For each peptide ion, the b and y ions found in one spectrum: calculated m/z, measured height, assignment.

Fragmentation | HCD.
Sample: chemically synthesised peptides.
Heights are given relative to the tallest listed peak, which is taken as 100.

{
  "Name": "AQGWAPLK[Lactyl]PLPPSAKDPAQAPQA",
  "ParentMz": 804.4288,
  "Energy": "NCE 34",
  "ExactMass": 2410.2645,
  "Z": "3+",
  "ions": [[200.1030,32,"b2"],[218.1135,14,"y2"],[257.1244,10,"b3"],[315.1663,100,"y3"],[386.2034,13,"y4"],[443.2037,7,"b4"],[514.2408,7,"b5"],[590.8015,4,"y12²⁺"],[682.3519,3,"y7"],[724.3777,2,"b7"],[1021.5466,2,"b9"],[1180.5957,12,"y12"],[1729.9271,8,"b16"]]
}

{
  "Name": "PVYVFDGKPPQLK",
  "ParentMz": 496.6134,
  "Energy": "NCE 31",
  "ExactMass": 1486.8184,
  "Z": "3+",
  "ions": [[147.1128,14,"y1"],[197.1284,40,"b2"],[260.1969,3,"y2"],[291.6841,18,"y5²⁺"],[355.7316,1,"y6²⁺"],[360.1918,33,"b3"],[384.2423,6,"y7²⁺"],[388.2554,7,"y3"],[441.7558,5,"y8²⁺"],[459.2602,12,"b4"],[485.3082,16,"y4"],[502.2660,1,"b9²⁺"],[515.2900,13,"y9²⁺"],[564.8242,10,"y10²⁺"],[582.3610,100,"y5"],[606.3286,7,"b5"],[614.8217,1,"b11²⁺"],[646.3559,14,"y11²⁺"],[695.8901,3,"y12²⁺"],[721.3555,4,"b6"],[767.4774,8,"y7"],[778.3770,1,"b7"],[882.5043,8,"y8"],[906.4720,1,"b8"],[1003.5247,1,"b9"],[1029.5728,19,"y9"],[1128.6411,5,"y10"]]
}

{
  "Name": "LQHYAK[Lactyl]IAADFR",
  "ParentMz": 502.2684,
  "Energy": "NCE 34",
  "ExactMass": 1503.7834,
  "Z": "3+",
  "ions": [[175.1190,20,"y1"],[242.1499,2,"b2"],[322.1874,100,"y2"],[379.2088,13,"b3"],[407.2163,5,"b6²⁺"],[437.2143,11,"y3"],[508.2514,24,"y4"],[542.2722,10,"b4"],[579.2885,57,"y5"],[613.3093,20,"b5"],[632.3276,2,"y10²⁺"],[692.3726,21,"y6"],[813.4254,24,"b6"],[892.4887,1,"y7"],[926.5094,3,"b7"],[963.5258,3,"y8"],[1126.5891,3,"y9"]]
}

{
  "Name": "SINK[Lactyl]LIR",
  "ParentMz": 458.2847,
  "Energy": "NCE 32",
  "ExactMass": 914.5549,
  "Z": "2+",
  "ions": [[175.1190,33,"y1"],[201.1234,26,"b2"],[258.1448,1,"b4²⁺"],[288.2030,19,"y2"],[301.2052,1,"y4²⁺"],[315.1663,8,"b3"],[358.2267,12,"y5²⁺"],[401.2871,18,"y3"],[414.7687,1,"y6²⁺"],[515.2824,7,"b4"],[601.4032,9,"y4"],[628.3665,2,"b5"],[715.4461,100,"y5"],[741.4505,1,"b6"],[828.5302,1,"y6"]]
}

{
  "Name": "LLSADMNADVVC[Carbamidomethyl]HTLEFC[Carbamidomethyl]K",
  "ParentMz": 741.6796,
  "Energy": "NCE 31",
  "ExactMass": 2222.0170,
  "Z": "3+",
  "ions": [[147.1128,45,"y1"],[227.1754,100,"b2"],[307.1435,58,"y2"],[314.2074,38,"b3"],[454.2119,22,"y3"],[467.7262,4,"y7²⁺"],[583.2545,34,"y4"],[597.2758,4,"y9²⁺"],[631.3120,4,"b6"],[704.3234,24,"y11²⁺"],[739.8420,20,"y12²⁺"],[764.3502,1,"b14²⁺"],[796.8634,11,"y13²⁺"],[862.3837,13,"y14²⁺"],[919.8972,20,"y15²⁺"],[934.4451,44,"y7"],[955.4157,8,"y16²⁺"],[998.9317,66,"y17²⁺"],[1094.4757,52,"y8"],[1193.5442,38,"y9"],[1292.6125,7,"y10"],[1407.6395,15,"y11"],[1478.6766,14,"y12"],[1592.7196,5,"y13"],[1723.7600,2,"y14"]]
}

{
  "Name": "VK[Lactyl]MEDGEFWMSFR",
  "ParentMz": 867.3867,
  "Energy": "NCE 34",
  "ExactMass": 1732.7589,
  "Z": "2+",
  "ions": [[175.1190,33,"y1"],[300.1918,76,"b2"],[322.1874,8,"y2"],[409.2194,20,"y3"],[431.2323,8,"b3"],[437.2074,3,"y6²⁺"],[540.2599,20,"y4"],[560.2748,5,"b4"],[726.3392,18,"y5"],[873.4076,23,"y6"],[1002.4502,5,"y7"],[1059.4717,62,"y8"],[1174.4987,39,"y9"],[1303.5413,50,"y10"],[1434.5817,100,"y11"]]
}

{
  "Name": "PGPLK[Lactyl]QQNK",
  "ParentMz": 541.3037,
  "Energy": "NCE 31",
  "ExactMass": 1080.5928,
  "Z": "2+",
  "ions": [[147.1128,53,"y1"],[155.0815,72,"b2"],[252.1343,9,"b3"],[261.1557,57,"y2"],[365.2183,15,"b4"],[389.2143,7,"y3"],[464.2665,90,"y7²⁺"],[492.7773,38,"y8²⁺"],[517.2729,42,"y4"],[565.3344,53,"b5"],[693.3930,23,"b6"],[717.3890,36,"y5"],[821.4516,10,"b7"],[830.4730,20,"y6"],[927.5258,49,"y7"],[935.4945,19,"b8"],[984.5472,100,"y8"]]
}

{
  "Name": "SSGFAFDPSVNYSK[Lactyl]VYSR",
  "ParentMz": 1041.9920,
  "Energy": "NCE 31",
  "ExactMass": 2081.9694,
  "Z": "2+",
  "ions": [[175.0713,6,"b2"],[175.1190,10,"y1"],[232.0928,20,"b3"],[262.1510,14,"y2"],[379.1612,22,"b4"],[425.2143,22,"y3"],[450.1983,32,"b5"],[524.2827,9,"y4"],[594.3064,1,"y9²⁺"],[597.2667,7,"b6"],[637.8224,1,"y10²⁺"],[686.3488,14,"y11²⁺"],[712.2937,14,"b7"],[724.3988,4,"y5"],[743.8622,1,"y12²⁺"],[780.3542,1,"b14²⁺"],[809.3464,1,"b8"],[811.4308,16,"y6"],[817.3965,1,"y13²⁺"],[852.9150,1,"y14²⁺"],[896.3785,1,"b9"],[954.9362,1,"b17²⁺"],[954.9600,1,"y16²⁺"],[974.4942,9,"y7"],[995.4469,6,"b10"],[1088.5371,28,"y8"],[1109.4899,1,"b11"],[1187.6055,6,"y9"],[1272.5531,1,"b12"],[1274.6376,7,"y10"],[1371.6903,100,"y11"],[1486.7173,30,"y12"],[1559.7013,1,"b14"],[1633.7856,16,"y13"],[1658.7697,1,"b15"],[1704.8228,5,"y14"],[1908.9126,1,"y16"]]
}

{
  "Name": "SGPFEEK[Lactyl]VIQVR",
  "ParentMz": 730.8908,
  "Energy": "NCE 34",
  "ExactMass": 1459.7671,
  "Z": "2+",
  "ions": [[145.0608,7,"b2"],[175.1190,100,"y1"],[242.1135,47,"b3"],[274.1874,23,"y2"],[402.2459,18,"y3"],[515.3300,34,"y4"],[614.3984,30,"y5"],[658.8641,13,"y10²⁺"],[814.5145,43,"y6"],[943.5571,47,"y7"],[1072.5997,63,"y8"],[1219.6681,29,"y9"]]
}

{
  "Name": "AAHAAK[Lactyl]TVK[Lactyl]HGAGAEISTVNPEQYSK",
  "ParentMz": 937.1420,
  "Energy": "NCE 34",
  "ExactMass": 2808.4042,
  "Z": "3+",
  "ions": [[147.1128,40,"y1"],[234.1448,22,"y2"],[280.1404,100,"b3"],[351.1775,40,"b4"],[397.2082,32,"y3"],[422.2146,18,"b5"],[525.2667,12,"y4"],[608.8253,20,"b11²⁺"],[622.3307,28,"b6"],[644.3439,15,"b12²⁺"],[672.8546,32,"b13²⁺"],[708.3731,14,"b14²⁺"],[751.3621,82,"y6"],[772.8944,62,"b15²⁺"],[865.4050,42,"y7"],[894.4316,38,"y17²⁺"],[964.4734,15,"y8"],[1022.5629,14,"b9"],[1065.5211,16,"y9"],[1152.5531,37,"y10"],[1194.6057,10,"y21²⁺"],[1265.6372,38,"y11"],[1265.6428,38,"y23²⁺"],[1394.6798,17,"y12"],[1465.7169,11,"y13"],[1650.7970,18,"y16"]]
}

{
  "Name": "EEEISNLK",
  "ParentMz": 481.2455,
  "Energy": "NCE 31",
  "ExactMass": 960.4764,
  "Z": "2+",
  "ions": [[147.1128,47,"y1"],[259.0925,12,"b2"],[260.1969,15,"y2"],[287.6816,1,"y5²⁺"],[374.2398,11,"y3"],[388.1351,2,"b3"],[416.7242,1,"y7²⁺"],[461.2718,100,"y4"],[574.3559,33,"y5"],[703.3985,33,"y6"],[832.4411,2,"y7"]]
}